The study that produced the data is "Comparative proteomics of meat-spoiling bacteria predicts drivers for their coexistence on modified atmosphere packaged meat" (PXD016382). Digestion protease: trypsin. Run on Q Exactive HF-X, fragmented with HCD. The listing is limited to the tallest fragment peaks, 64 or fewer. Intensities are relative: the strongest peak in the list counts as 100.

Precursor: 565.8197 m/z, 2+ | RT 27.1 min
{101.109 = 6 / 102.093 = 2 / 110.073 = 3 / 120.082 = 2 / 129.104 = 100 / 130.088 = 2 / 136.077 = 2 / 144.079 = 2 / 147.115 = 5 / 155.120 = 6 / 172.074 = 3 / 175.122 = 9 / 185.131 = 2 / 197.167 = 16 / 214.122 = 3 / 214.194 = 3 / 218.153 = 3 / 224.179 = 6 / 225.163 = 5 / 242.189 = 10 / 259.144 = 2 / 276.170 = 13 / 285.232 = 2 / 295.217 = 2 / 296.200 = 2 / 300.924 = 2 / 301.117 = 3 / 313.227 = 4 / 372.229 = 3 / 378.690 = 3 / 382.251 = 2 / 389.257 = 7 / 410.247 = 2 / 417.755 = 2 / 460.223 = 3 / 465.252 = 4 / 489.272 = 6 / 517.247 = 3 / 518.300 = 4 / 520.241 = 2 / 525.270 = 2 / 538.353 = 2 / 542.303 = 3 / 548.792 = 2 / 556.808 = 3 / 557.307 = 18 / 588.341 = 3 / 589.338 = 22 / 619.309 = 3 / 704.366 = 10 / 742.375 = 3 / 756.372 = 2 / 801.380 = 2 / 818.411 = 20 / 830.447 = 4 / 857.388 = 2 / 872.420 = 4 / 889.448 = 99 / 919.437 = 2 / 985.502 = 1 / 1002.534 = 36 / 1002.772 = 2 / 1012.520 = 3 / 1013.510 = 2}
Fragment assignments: 175.122 (y1 +R) | 276.170 (y2 +T) | 389.257 (y3 +I) | 518.300 (y4 +E) | 589.338 (y5 +A) | 704.366 (y6 +D) | 818.411 (y7 +N) | 889.448 (y8 +A) | 1002.534 (y9 +I) | 242.189 (b2 +KI) | 313.227 (b3 +A) | 542.303 (b5 +ND) | 742.375 (b7 +AE) | 259.144 (y2-NH3) | 372.229 (y3-NH3) | 801.380 (y7-NH3) | 872.420 (y8-NH3) | 985.502 (y9-NH3) | 224.179 (b2-H2O) | 225.163 (b2-NH3) | 295.217 (b3-H2O) | 296.200 (b3-NH3) | 410.247 (b4-NH3) | 525.270 (b5-NH3) | 101.109 (a1) | 214.194 (a2) | 285.232 (a3) | 556.808 (precursor-H2O++) | 557.307 (precursor-NH3++) | 185.131 (int. IA)
Rank 1: KIANDAEITR (99%)
Modifications: none
Chemical formula: C47H83N15O17
Monoisotopic mass: 1129.6091 Da
Cleavages seen: 9 of 9
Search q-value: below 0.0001
Protein's organism: Leuconostoc gelidum
Precursor neutral mass: 1129.625 Da
Order taken from the database: none
Further peaks fit a co-eluting peptide: NGENQVGDVAK [z=2] - 147.115 (y1) | 172.074 (b2) | 218.153 (y2) | 301.117 (b3) | 489.272 (y5) | 588.341 (y6) | 830.447 (y8)